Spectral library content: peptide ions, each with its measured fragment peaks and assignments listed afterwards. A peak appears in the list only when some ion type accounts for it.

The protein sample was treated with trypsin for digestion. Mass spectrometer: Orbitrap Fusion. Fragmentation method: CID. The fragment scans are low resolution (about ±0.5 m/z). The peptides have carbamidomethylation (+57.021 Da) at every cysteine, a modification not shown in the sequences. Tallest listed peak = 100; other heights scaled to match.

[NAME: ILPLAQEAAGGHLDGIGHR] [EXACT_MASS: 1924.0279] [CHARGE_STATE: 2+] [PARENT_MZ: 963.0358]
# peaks
{539.41, 29} y5
{801.75, 10} y16(2+)
{836.58, 8} b8
{850.28, 100} y17(2+)
{906.67, 14} y18(2+)
{954.37, 13} precursor-H2O(2+)
{1018.54, 9} y10
{1089.72, 12} y11
{1160.68, 20} y12
{1272.69, 7} y13-NH3
{1488.90, 7} y15
$$$$
Probability correct: 0.99

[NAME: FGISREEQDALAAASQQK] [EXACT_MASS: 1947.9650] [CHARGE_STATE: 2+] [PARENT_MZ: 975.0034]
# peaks
{490.28, 17} y4
{561.32, 35} y5 or b5
{614.43, 13} y6-H2O
{632.37, 39} y6
{703.41, 28} y7
{763.90, 21} y14-H2O(2+)
{819.39, 30} b7
{820.43, 16} b7 13C
{869.43, 17} y9-H2O
{887.61, 81} y9
{888.57, 28} y9 13C
{947.39, 15} b8
{965.97, 16} precursor-H2O(2+)
{1062.44, 100} b9
{1063.50, 54} b9 13C
{1133.51, 15} b10
{1246.66, 45} b11
{1247.61, 41} b11 13C
{1317.68, 43} b12
{1388.73, 41} y13
{1459.72, 39} b14
$$$$
Probability correct: 0.99

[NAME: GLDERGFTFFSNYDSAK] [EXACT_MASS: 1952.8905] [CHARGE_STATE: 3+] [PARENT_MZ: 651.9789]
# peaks
{457.42, 14} y8-H2O(2+)
{466.40, 39} y8(2+)
{512.43, 33} b9(2+)
{539.79, 26} y9(2+)
{583.27, 24} y5
{585.87, 51} b10(2+)
{620.45, 21} b11-H2O(2+)
{629.50, 40} b11(2+)
{697.34, 38} y6
{767.86, 13} b13(2+)
{775.45, 11} b7
{784.40, 100} y7
{785.37, 29} y7 13C
{825.47, 16} b14(2+)
{876.39, 23} b8
{883.56, 11} y15-H2O(2+)
{892.65, 43} y15(2+)
{931.46, 48} y8
{932.49, 26} y8 13C
{1023.54, 27} b9
{1024.48, 15} b9 13C
$$$$
Probability correct: 0.99